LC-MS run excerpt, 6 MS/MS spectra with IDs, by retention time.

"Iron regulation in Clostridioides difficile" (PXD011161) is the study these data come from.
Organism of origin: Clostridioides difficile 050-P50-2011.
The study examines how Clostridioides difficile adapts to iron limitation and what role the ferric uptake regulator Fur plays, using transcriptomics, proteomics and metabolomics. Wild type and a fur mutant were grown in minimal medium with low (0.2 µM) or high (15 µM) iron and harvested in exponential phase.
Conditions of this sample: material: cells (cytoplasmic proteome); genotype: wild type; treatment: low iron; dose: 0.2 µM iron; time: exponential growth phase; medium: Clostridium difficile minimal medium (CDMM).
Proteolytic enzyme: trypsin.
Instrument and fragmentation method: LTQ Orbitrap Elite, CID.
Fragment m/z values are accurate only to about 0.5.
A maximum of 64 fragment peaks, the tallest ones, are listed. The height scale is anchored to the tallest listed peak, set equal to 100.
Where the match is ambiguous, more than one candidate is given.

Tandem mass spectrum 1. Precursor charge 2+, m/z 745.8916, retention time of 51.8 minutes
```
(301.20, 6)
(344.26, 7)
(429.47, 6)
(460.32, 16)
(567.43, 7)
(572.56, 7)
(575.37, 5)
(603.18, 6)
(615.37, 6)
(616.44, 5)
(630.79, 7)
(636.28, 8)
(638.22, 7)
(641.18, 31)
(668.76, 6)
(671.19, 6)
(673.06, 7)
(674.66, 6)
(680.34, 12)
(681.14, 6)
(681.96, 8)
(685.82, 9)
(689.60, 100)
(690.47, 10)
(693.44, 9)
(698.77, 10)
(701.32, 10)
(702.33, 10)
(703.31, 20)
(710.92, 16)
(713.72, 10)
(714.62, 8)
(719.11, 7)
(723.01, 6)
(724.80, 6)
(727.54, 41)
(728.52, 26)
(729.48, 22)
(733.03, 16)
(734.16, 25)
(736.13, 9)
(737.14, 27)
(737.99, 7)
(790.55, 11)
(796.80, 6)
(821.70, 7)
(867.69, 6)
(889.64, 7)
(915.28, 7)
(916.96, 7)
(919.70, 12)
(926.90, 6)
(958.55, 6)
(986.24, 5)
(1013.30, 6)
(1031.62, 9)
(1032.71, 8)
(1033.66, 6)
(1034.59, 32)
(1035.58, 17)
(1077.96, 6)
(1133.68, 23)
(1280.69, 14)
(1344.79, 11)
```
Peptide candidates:
- LPFVDESKDAIEK (confidence 99%)
Peak labels: 460.32 [y4], 575.37 [y5], 790.55 [y7], 919.70 [y8], 1034.59 [y9], 1133.68 [y10], 567.43 [y10^2], 1280.69 [y11], 641.18 [y11^2], 689.60 [y12^2], 701.32 [b6], 1031.62 [b9], 1344.79 [b12], 429.47 [a4], 737.14 [p-H2O^2], 1032.71 [b9+i], 1035.58 [y9+i]

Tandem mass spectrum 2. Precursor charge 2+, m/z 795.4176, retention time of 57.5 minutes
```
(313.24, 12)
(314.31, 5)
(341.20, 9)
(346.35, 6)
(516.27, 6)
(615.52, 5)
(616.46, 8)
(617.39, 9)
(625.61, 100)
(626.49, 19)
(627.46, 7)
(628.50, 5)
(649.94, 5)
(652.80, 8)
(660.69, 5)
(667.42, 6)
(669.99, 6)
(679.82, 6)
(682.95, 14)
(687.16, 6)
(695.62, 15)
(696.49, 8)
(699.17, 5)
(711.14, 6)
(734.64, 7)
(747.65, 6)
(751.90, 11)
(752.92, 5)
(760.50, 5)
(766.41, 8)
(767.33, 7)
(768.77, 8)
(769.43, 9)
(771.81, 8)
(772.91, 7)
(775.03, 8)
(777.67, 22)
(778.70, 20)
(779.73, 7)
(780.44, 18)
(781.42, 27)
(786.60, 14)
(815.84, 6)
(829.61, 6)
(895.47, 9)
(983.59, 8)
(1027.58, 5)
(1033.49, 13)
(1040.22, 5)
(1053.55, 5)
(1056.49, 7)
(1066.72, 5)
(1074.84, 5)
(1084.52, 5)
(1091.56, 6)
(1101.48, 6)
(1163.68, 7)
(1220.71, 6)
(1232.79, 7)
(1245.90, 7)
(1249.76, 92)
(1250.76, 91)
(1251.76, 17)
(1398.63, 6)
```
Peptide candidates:
- VAGLPSGLDYTAVGNR (confidence 90%)
Peak labels: 346.35 [y3], 516.27 [y5], 617.39 [y6], 780.44 [y7], 895.47 [y8], 1249.76 [y12], 625.61 [y12^2], 341.20 [b4], 695.62 [b8], 1056.49 [b11-H2O], 313.24 [a4], 667.42 [a8], 786.60 [p-H2O^2], 696.49 [b8+i], 1250.76 [y12+i]

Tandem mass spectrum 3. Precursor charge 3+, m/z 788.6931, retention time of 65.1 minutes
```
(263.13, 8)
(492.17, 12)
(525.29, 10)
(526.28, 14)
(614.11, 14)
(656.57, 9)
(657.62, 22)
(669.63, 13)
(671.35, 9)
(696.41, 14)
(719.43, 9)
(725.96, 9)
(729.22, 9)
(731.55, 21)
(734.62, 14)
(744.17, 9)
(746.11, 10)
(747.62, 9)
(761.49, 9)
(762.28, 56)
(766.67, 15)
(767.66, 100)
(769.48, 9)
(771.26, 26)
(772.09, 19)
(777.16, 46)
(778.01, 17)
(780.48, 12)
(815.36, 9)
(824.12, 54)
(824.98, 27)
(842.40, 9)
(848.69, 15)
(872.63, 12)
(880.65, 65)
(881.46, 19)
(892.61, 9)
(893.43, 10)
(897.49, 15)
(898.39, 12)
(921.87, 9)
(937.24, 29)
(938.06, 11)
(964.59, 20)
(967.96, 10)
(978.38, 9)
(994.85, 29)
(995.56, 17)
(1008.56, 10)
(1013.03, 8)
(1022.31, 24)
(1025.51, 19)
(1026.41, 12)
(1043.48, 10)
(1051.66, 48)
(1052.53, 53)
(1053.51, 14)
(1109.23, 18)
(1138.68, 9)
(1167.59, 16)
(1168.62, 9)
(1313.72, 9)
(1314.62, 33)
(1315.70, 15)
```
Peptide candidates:
- M(+15.99)DNDLINAAHDLGANNM(+15.99)TVFR (confidence 99%)
Peak labels: 897.49 [y7], 1025.51 [y9], 1138.68 [y10], 731.55 [y13^2], 824.12 [y15^2], 880.65 [y16^2], 937.24 [y17^2], 994.85 [y18^2], 1051.66 [y19^2], 1109.23 [y20^2], 263.13 [b2], 492.17 [b4], 614.11 [b11^2], 734.62 [b14^2], 848.69 [b16^2], 921.87 [b17^2], 1022.31 [b19^2], 1013.03 [b19-H2O^2], 1026.41 [y9+i]

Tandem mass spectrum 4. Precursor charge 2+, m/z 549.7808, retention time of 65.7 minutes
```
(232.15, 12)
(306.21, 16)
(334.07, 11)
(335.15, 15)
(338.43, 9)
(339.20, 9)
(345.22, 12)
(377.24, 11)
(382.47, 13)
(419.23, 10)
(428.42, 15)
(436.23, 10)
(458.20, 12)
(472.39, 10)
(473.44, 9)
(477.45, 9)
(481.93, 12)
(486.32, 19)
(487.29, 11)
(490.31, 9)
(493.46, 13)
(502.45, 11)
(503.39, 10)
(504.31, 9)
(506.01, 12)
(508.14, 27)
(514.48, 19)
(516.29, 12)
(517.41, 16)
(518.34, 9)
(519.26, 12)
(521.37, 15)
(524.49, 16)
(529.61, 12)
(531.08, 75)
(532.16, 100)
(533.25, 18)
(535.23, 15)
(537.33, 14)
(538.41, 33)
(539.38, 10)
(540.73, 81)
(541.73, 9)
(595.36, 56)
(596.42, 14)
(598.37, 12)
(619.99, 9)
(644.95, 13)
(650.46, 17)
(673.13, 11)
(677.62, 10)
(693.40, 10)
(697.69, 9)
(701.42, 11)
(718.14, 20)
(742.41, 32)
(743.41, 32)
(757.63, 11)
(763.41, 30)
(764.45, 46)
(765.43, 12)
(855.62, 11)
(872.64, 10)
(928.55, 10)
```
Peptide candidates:
- ENLFSYIGR (confidence 90%)
Peak labels: 232.15 [y2], 345.22 [y3], 508.14 [y4], 595.36 [y5], 742.41 [y6], 855.62 [y7], 428.42 [y7^2], 339.20 [b3-H2O], 486.32 [b4-H2O], 540.73 [p-H2O^2], 596.42 [y5+i]

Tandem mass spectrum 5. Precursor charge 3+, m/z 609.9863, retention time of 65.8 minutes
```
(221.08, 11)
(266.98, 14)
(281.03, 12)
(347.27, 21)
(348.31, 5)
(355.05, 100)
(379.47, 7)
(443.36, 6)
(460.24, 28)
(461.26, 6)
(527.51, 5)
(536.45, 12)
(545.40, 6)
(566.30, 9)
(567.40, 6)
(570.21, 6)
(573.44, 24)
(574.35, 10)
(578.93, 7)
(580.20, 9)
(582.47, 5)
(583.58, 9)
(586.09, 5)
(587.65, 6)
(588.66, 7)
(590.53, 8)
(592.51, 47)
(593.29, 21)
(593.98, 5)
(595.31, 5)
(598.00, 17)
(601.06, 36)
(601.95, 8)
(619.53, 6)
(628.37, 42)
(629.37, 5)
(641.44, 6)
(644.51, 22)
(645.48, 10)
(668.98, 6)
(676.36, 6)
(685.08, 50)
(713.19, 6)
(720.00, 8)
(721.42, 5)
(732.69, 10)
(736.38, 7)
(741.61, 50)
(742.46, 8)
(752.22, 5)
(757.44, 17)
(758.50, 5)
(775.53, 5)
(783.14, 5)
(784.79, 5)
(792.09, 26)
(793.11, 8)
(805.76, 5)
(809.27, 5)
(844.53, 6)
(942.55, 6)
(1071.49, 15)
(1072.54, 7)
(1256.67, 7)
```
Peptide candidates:
- AEGDTGSPEVQIALLTAR (confidence 90%)
Peak labels: 347.27 [y3], 460.24 [y4], 573.44 [y5], 644.51 [y6], 757.44 [y7], 379.47 [y7^2], 844.53 [b9], 1071.49 [b11], 536.45 [b11^2], 592.51 [b12^2], 628.37 [b13^2], 685.08 [b14^2], 741.61 [b15^2], 792.09 [b16^2], 668.98 [y13-H2O^2], 619.53 [b13-H2O^2], 732.69 [b15-H2O^2], 783.14 [b16-H2O^2], 461.26 [y4+i], 574.35 [y5+i], 645.48 [y6+i], 758.50 [y7+i], 1072.54 [b11+i]

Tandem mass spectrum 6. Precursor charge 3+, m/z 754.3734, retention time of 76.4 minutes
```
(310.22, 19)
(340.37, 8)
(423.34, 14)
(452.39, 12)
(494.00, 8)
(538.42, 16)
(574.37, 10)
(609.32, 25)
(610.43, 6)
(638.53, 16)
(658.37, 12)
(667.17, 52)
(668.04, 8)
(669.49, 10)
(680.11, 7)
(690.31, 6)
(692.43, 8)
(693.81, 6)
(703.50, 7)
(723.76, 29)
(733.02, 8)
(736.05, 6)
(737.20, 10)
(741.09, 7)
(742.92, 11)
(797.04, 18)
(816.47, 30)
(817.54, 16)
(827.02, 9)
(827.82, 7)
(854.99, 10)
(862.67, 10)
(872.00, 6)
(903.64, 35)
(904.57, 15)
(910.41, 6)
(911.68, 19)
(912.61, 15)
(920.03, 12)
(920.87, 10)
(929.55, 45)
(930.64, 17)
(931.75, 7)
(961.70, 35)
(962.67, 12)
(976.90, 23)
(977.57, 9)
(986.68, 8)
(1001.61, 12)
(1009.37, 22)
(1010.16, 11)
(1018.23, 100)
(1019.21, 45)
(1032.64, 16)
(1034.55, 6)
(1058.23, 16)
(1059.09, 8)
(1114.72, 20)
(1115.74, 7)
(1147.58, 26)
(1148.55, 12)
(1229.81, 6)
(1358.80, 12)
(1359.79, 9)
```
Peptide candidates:
- IIIVDDFLGQDEFM(+15.99)ADIYK (confidence 99%)
Peak labels: 310.22 [y2], 423.34 [y3], 538.42 [y4], 609.32 [y5], 903.64 [y7], 452.39 [y7^2], 1032.64 [y8], 1147.58 [y9], 574.37 [y9^2], 638.53 [y10^2], 667.17 [y11^2], 723.76 [y12^2], 797.04 [y13^2], 961.70 [y16^2], 1018.23 [y17^2], 340.37 [b3], 669.49 [b6], 816.47 [b7], 929.55 [b8], 986.68 [b9], 494.00 [b9^2], 1114.72 [b10], 1229.81 [b11], 1358.80 [b12], 680.11 [b12^2], 827.02 [b14^2], 862.67 [b15^2], 920.03 [b16^2], 976.90 [b17^2], 1058.23 [b18^2], 610.43 [y5+i], 817.54 [b7+i], 904.57 [y7+i], 930.64 [b8+i], 1115.74 [b10+i], 1148.55 [y9+i], 1359.79 [b12+i]